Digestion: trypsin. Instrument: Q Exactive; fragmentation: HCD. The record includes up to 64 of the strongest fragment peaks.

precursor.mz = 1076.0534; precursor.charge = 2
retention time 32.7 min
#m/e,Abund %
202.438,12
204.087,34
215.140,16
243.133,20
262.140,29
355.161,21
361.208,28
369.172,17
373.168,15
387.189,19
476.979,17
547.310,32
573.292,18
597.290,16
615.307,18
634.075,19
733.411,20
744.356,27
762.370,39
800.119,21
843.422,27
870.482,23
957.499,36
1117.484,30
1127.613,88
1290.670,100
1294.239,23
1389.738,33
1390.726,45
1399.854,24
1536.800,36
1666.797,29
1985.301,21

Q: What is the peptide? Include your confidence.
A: VGDTLEFVYGLSHSVSVVDK
Confidence: confident, 99%

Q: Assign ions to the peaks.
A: 262.140 y2, 361.208 y3, 547.310 y5, 733.411 y7, 870.482 y8, 957.499 y9, 1127.613 y11, 1290.670 y12, 1389.738 y13, 1536.800 y14, 373.168 b4, 615.307 b6, 762.370 b7, 355.161 b4-H2O, 597.290 b6-H2O, 744.356 b7-H2O, 843.422 b8-H2O, 215.140 TL internal, 243.133 LE internal, 387.189 GDTL internal